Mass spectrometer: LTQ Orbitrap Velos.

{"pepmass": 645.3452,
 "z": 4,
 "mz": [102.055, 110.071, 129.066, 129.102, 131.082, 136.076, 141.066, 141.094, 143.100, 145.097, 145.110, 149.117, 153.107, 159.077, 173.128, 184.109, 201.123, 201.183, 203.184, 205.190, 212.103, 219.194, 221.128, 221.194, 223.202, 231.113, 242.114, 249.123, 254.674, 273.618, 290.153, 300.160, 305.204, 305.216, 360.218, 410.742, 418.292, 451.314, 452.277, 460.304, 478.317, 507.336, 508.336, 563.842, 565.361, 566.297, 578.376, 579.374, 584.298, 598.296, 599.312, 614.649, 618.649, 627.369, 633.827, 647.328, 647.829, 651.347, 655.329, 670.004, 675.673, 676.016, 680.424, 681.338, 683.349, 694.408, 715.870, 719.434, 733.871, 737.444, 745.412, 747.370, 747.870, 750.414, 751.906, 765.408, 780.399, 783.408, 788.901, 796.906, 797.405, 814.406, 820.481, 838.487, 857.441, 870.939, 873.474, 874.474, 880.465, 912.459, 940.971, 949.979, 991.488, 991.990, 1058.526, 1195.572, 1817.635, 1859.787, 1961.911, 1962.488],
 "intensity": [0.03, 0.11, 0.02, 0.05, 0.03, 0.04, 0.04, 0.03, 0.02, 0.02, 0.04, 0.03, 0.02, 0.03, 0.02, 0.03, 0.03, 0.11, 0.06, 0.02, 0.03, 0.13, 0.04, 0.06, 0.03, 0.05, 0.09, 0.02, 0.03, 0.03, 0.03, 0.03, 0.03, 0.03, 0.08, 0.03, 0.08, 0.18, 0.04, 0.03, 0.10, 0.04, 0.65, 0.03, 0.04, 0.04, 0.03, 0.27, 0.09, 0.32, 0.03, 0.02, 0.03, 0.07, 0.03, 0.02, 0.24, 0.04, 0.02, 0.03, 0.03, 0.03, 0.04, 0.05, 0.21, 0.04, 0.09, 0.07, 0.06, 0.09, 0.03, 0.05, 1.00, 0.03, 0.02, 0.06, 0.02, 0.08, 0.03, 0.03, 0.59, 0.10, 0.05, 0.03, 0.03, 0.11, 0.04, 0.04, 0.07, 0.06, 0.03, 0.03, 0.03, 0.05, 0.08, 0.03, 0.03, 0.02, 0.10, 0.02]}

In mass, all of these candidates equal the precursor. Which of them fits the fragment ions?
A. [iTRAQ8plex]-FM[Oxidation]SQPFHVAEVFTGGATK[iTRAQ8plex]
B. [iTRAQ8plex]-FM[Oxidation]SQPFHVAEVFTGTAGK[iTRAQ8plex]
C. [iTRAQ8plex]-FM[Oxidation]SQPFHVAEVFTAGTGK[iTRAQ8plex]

B: [iTRAQ8plex]-FM[Oxidation]SQPFHVAEVFTGTAGK[iTRAQ8plex].

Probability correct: 99%
Peak assignments: 102.055 = imm E, 110.071 = imm H, 129.066 = int(AG), 131.082 = int(TG-CO), 141.066 = int(TG-H2O), 159.077 = int(TG), 221.128 = int(FT-CO), 231.113 = int(FT-H2O), 249.123 = int(FT), 254.674 = y2²⁺, 300.160 = int(VAE), 305.216 = intact tag, 360.218 = y5-H2O²⁺, 410.742 = y6-H2O²⁺, 451.314 = y1, 452.277 = b1, 508.336 = y2, 579.374 = y3, 598.296 = b7²⁺, 599.312 = b2, 647.829 = b8²⁺, 680.424 = y4, 681.338 = int(PFHVAE), 683.349 = b9²⁺, 719.434 = y5-H2O, 737.444 = y5, 747.870 = b10²⁺, 750.414 = b4-CH4SO, 751.906 = y12-H2O²⁺, 788.901 = b11-NH3²⁺, 797.405 = b11²⁺, 814.406 = b4, 820.481 = y6-H2O, 838.487 = y6, 870.939 = b12²⁺, 874.474 = y14-NH3²⁺, 912.459 = b13-H2O²⁺, 940.971 = b14-H2O²⁺, 949.979 = b14²⁺, 991.488 = b15-H2O²⁺, 991.990 = b15-NH3²⁺, 1058.526 = b6, 1195.572 = b7